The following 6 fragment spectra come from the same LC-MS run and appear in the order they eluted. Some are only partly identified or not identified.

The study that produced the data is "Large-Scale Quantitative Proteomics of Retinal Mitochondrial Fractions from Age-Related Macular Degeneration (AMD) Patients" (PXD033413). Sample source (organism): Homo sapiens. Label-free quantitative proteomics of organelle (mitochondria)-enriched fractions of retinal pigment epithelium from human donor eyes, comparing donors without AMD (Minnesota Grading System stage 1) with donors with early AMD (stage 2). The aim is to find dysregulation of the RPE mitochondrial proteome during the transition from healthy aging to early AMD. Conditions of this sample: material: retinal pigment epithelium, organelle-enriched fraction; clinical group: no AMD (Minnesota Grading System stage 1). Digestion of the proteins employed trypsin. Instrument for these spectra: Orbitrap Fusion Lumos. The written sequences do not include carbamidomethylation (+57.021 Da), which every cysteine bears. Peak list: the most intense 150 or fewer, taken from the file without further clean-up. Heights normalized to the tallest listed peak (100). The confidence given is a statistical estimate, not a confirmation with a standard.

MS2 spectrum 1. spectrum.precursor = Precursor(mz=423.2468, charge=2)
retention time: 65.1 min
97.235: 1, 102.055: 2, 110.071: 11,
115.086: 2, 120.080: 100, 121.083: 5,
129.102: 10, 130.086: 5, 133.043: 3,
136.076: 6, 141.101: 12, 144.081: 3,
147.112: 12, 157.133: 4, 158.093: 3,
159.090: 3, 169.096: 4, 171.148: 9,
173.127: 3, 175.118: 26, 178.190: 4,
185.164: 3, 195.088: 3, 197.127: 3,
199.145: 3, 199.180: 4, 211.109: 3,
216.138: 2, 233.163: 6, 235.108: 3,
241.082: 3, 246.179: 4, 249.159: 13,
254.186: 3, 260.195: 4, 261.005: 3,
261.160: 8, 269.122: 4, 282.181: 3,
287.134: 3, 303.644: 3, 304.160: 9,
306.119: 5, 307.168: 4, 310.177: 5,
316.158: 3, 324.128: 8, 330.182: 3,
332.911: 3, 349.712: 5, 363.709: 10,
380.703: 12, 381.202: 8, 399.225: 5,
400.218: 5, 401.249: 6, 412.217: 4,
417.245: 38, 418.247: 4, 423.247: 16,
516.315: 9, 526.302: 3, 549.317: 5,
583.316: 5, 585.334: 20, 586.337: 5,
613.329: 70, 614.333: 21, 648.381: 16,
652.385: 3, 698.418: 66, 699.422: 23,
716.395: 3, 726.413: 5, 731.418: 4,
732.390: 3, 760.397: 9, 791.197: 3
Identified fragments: 175.118 [y1] | 304.160 [y2] | 417.245 [y3] | 516.315 [y4] | 585.334 [y5] | 698.418 [y6] | 349.712 [y6++] | 261.160 [b2] | 330.182 [b3] | 158.093 [y1-NH3] | 287.134 [y2-NH3] | 400.218 [y3-NH3] | 233.163 [a2] | 423.247 [p++] | 141.101 [internal S[Dehydrated]V-CO] | 169.096 [internal S[Dehydrated]V] | 282.181 [internal LS[Dehydrated]V] | 102.055 [Imm-E] | 120.080 [Imm-F] | 121.083 [Imm-F isotope] | 418.247 [y3 isotope] | 586.337 [y5 isotope] | 699.422 [y6 isotope]
What it could be: {"FLS[Dehydrated]VLER": "highly likely"}
Molecular formula: C40H64N10O10
Monoisotopic mass: 844.4807 Da
Intensity explained: 51%
Protein's organism: Homo sapiens

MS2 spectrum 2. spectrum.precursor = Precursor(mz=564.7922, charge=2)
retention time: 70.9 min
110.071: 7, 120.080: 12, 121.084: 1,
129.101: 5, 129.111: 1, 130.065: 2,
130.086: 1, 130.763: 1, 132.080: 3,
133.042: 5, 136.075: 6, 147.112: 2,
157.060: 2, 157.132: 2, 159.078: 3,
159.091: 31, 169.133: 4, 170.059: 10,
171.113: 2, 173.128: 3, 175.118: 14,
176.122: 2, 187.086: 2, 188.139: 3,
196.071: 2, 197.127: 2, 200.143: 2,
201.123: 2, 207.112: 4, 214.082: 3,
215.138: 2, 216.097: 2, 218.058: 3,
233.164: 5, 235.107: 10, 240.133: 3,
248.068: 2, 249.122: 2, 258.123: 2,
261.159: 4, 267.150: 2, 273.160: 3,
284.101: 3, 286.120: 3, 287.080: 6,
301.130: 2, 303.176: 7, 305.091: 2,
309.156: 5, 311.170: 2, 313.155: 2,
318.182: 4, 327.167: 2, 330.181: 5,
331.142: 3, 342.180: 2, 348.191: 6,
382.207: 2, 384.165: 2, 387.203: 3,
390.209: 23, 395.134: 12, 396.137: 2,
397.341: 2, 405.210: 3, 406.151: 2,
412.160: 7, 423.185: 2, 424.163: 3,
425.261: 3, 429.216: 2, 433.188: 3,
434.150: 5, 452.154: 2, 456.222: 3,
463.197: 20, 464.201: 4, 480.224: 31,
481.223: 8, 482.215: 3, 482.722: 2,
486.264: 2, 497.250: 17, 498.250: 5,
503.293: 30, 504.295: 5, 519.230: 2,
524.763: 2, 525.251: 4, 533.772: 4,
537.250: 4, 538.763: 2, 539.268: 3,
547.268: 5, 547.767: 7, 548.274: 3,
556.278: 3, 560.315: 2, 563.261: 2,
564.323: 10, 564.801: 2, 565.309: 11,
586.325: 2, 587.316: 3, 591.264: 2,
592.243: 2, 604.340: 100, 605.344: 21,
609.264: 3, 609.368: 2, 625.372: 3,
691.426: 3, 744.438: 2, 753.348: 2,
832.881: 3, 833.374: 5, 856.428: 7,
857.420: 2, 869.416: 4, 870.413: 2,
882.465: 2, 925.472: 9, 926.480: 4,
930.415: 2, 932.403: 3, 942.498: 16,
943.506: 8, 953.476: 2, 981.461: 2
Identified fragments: 175.118 [y1] | 303.176 [y2] | 390.209 [y3] | 503.293 [y4] | 604.340 [y5] | 942.498 [y8] | 284.101 [b2] | 412.160 [b3] | 525.251 [b4] | 486.264 [y4-NH3] | 586.325 [y5-H2O] | 587.316 [y5-NH3] | 925.472 [y8-NH3] | 395.134 [b3-NH3] | 609.264 [b5-NH3] | 384.165 [a3] | 497.250 [a4] | 556.278 [p-NH3++] | 173.128 [internal LS-CO] | 197.127 [internal LT-H2O] | 201.123 [internal LS] | 215.138 [internal LT] | 216.097 [internal SQ] | 159.091 [Imm-W] | 176.122 [y1 isotope] | 396.137 [b3-NH3 isotope] | 498.250 [a4 isotope] | 504.295 [y4 isotope] | 605.344 [y5 isotope] | 926.480 [y8-NH3 isotope] | 943.506 [y8 isotope]
What it could be: {"WD[Dehydrated]QLTLSQR": "highly likely"}
Molecular formula: C50H77N15O15
Monoisotopic mass: 1127.5724 Da
Intensity explained: 48%
Protein's organism: Homo sapiens

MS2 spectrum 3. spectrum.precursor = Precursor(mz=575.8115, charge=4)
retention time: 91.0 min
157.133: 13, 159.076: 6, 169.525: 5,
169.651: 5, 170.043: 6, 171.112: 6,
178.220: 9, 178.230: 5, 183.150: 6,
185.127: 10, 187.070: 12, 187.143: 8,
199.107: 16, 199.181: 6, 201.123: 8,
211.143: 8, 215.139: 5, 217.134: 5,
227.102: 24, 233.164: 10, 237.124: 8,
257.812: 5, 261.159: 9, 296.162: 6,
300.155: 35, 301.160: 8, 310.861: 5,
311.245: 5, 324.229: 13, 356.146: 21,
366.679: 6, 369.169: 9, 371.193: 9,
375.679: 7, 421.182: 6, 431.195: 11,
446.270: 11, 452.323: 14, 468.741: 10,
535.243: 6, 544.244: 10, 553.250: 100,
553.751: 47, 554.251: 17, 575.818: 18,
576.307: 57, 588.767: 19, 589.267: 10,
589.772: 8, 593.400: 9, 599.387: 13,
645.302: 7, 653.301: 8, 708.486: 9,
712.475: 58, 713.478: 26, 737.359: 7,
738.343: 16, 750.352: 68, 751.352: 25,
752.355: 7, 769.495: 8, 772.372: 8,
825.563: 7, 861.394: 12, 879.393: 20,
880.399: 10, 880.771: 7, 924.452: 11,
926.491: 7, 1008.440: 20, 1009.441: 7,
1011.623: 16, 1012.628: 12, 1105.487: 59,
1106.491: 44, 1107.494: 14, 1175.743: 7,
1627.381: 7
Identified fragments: 653.301 [y6] | 750.352 [y7] | 375.679 [y7++] | 879.393 [y8] | 1008.440 [y9] | 1105.487 [y10] | 553.250 [y10++] | 369.169 [y10+++] | 588.767 [y11++] | 645.302 [y12++] | 738.343 [y14++] | 261.159 [b2] | 599.387 [b5] | 712.475 [b6] | 825.563 [b7] | 1011.623 [b9] | 421.182 [y4-NH3] | 366.679 [y7-H2O++] | 861.394 [y8-H2O] | 431.195 [y8-H2O++] | 544.244 [y10-H2O++] | 233.164 [a2] | 157.133 [internal LA-CO] | 159.076 [internal GE-CO] | 171.112 [internal IG] | 183.150 [internal PL-CO] | 185.127 [internal LA] | 187.070 [internal GE] | 199.107 [internal PE-CO] | 211.143 [internal PL] | 227.102 [internal PE] | 300.155 [internal IGE] | 324.229 [internal PLL] | 356.146 [internal PEE] | 371.193 [internal GELA] | 452.323 [internal LKPL] | 301.160 [internal IGE isotope] | 553.751 [y10++ isotope] | 554.251 [y10++ 2nd isotope] | 589.267 [y11++ isotope] | 589.772 [y11++ 2nd isotope] | 713.478 [b6 isotope] | 751.352 [y7 isotope] | 752.355 [y7 2nd isotope] | 880.399 [y8 isotope] | 1009.441 [y9 isotope] | 1012.628 [b9 isotope] | 1106.491 [y10 isotope] | 1107.494 [y10 2nd isotope]
What it could be: {"FLKPLLIGELAPEEPSQD[Dehydrated]HGK": "more likely than not", "FLKPLLIGELAPEEPS[Dehydrated]QDHGK": "less likely"}
Protein's organism: Homo sapiens

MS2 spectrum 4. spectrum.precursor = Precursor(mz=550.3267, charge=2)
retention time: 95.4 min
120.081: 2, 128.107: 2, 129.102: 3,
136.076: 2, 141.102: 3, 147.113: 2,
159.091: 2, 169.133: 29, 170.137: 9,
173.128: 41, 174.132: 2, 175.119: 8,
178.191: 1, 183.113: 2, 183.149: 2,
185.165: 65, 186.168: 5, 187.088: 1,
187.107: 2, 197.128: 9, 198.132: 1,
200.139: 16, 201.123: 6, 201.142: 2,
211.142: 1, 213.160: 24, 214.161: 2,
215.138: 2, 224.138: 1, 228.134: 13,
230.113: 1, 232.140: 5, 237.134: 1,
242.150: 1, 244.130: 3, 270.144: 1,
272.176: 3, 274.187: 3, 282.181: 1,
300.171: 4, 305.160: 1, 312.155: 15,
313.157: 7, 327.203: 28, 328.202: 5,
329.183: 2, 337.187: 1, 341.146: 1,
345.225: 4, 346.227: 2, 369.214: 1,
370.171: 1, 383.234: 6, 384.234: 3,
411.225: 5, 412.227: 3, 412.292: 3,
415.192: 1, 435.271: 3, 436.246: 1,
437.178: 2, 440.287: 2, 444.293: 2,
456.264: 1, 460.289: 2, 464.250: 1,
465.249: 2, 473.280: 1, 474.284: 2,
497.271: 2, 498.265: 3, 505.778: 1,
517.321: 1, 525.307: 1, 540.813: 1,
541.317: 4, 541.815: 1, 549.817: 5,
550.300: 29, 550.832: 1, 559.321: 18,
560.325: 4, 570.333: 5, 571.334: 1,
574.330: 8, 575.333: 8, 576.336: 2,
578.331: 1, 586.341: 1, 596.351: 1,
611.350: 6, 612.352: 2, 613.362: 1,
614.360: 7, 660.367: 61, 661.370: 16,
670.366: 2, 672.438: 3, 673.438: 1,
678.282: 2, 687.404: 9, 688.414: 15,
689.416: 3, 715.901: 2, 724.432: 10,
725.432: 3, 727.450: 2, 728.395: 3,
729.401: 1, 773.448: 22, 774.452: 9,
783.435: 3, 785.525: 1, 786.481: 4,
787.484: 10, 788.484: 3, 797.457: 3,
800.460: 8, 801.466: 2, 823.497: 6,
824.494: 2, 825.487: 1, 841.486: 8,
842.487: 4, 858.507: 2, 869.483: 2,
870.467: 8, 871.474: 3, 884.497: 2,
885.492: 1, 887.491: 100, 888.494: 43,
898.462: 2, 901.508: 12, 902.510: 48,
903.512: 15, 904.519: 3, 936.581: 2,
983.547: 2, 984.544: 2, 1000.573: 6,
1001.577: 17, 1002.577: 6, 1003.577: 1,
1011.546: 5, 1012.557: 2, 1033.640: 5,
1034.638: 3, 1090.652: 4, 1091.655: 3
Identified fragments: 175.119 [y1] | 232.140 [y2] | 345.225 [y3] | 444.293 [y4] | 559.321 [y5] | 660.367 [y6] | 773.448 [y7] | 887.491 [y8] | 1000.573 [y9] | 213.160 [b2] | 327.203 [b3] | 440.287 [b4] | 869.483 [y8-H2O] | 870.467 [y8-NH3] | 983.547 [y9-NH3] | 185.165 [a2] | 412.292 [a4] | 541.317 [p-H2O++] | 197.128 [internal IT-H2O] | 200.139 [internal IN-CO] | 215.138 [internal IT] | 228.134 [internal IN] | 329.183 [internal NIT] | 186.168 [a2 isotope] | 198.132 [internal IT-H2O isotope] | 201.142 [internal IN-CO isotope] | 214.161 [b2 isotope] | 346.227 [y3 isotope] | 541.815 [p-H2O++ isotope] | 560.325 [y5 isotope] | 661.370 [y6 isotope] | 774.452 [y7 isotope] | 871.474 [y8-NH3 isotope] | 888.494 [y8 isotope] | 984.544 [y9-NH3 isotope]
What it could be: {"VINITS[Formyl]VLGR": "highly likely"}
Molecular formula: C48H86N14O15
Monoisotopic mass: 1098.6397 Da
Intensity explained: 48%
Protein's organism: Homo sapiens

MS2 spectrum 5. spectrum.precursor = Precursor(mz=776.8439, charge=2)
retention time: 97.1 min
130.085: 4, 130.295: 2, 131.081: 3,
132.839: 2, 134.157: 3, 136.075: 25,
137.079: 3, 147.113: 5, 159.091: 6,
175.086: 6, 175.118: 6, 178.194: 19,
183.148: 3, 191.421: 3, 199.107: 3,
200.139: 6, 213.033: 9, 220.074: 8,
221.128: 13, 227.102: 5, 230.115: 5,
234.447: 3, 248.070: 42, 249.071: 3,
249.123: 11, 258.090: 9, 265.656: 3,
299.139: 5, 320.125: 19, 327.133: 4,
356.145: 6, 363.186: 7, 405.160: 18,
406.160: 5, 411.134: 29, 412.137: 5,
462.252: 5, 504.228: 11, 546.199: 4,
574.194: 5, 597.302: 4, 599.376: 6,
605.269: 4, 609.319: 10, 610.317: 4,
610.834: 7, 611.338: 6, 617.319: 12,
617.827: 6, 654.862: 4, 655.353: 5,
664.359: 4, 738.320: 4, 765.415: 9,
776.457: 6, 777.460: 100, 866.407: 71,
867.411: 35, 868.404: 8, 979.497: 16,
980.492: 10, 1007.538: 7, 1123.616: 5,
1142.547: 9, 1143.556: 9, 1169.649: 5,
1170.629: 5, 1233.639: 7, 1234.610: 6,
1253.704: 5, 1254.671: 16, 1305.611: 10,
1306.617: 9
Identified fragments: 147.113 [y1] | 363.186 [y3] | 462.252 [y4] | 609.319 [y5] | 866.407 [y7] | 979.497 [y8] | 1142.547 [y9] | 1305.611 [y10] | 248.070 [b2] | 411.134 [b3] | 574.194 [b4] | 130.085 [y1-NH3] | 220.074 [a2] | 546.199 [a4] | 258.090 [internal PC] | 299.139 [internal YY-CO] | 327.133 [internal YY] | 405.160 [internal PCF] | 504.228 [internal PCFV] | 605.269 [internal PCFVT] | 136.075 [Imm-Y] | 137.079 [Imm-Y isotope] | 249.071 [b2 isotope] | 406.160 [internal PCF isotope] | 412.137 [b3 isotope] | 610.317 [y5 isotope] | 867.411 [y7 isotope] | 980.492 [y8 isotope] | 1143.556 [y9 isotope] | 1306.617 [y10 isotope]
What it could be: {"SCYYLPCFVTS[Formyl]K": "about even", "SCYYLPCFVT[Formyl]SK": "less likely"}
Protein's organism: Homo sapiens

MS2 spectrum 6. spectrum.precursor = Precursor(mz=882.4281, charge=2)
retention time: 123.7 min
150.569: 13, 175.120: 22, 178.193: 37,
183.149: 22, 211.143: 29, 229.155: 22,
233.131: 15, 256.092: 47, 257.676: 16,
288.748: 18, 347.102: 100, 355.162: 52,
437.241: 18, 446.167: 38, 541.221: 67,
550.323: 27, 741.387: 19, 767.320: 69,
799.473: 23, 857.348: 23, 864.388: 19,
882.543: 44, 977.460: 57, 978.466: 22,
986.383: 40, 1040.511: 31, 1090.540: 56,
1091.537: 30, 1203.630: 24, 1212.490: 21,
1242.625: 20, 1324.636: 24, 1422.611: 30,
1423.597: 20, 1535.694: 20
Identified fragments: 229.155 [y2] | 347.102 [b3] | 446.167 [b4] | 857.348 [b8] | 986.383 [b9] | 1212.490 [b11] | 1422.611 [b13] | 1535.694 [b14] | 211.143 [y2-H2O] | 1203.630 [y11-H2O] | 355.162 [internal QEP] | 437.241 [internal PEPI] | 541.221 [internal PGEQE] | 550.323 [internal PEPIL]
What it could be: {"GECVPGEQEPEPILIP": "highly likely"}
Molecular formula: C77H122N18O27S
Monoisotopic mass: 1762.8448 Da
Intensity explained: 45%
Protein's organism: Homo sapiens
Peptide ends: one end was not made by the enzyme